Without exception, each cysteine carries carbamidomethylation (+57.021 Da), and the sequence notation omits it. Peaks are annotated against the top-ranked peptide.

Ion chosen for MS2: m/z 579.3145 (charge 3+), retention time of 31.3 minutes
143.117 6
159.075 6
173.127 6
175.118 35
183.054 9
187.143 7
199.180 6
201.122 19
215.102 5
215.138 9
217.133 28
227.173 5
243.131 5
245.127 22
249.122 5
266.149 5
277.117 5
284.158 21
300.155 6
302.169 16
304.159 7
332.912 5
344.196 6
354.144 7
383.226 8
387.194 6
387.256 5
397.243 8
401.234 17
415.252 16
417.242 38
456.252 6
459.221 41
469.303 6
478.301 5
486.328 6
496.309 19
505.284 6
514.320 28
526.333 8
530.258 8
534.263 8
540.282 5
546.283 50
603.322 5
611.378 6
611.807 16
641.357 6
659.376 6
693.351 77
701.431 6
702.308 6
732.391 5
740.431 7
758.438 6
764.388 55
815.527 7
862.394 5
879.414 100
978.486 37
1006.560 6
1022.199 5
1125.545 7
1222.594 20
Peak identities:
y1 +R 175.118
y2 +E 304.159
y3 +L 417.242
y4 +Q[Deamidated] 546.283
y5 +F 693.351
y6 +A 764.388
y7 +D 879.414
y8 +V 978.486
y9 +F 1125.545
y10 +P 1222.594
y10²⁺ 611.807
b2 +LT 215.138
b3 +S 302.169
b4 +L 415.252
b5 +V 514.320
b6 +P 611.378
b7 +F 758.438
y7-NH3 862.394
b3-H2O 284.158
b4-H2O 397.243
b5-H2O 496.309
b7-H2O 740.431
a2 187.143
a4 387.256
a5 486.328
int SL-CO 173.127
int SL 201.122
int VD 215.102
int PF-CO 217.133
int Q[Deamidated]L 243.131
int PF 245.127
int FQ[Deamidated]-CO 249.122
int FQ[Deamidated] 277.117
int VPF 344.196
int TSLV 401.234
int PFVD 459.221
int PFVDA 530.258
Peptide matches:
  LTSLVPFVDAFQ[Deamidated]LER (confidence 99%)
Modified residues: deamidation on Q12
Elemental formula: C81H126N18O24
Calculated monoisotopic mass: 1734.9192 Da
Matched intensity: 83%
Bonds covered: 13 of 14
Source protein: Eukaryotic translation initiation factor 3 subunit A (EIF3A, Q14152)
Order not fixed by the main ion series: L1-T2

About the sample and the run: The biological source of the sample is Homo sapiens. Experimental condition: run type: fraction series; strain: Jurkat; material: cell lysate; extract: ubiquitinated peptides (COFRADIC enrichment); method: Q Exactive. The protein sample was treated with trypsin for digestion. Ions fragmented via HCD.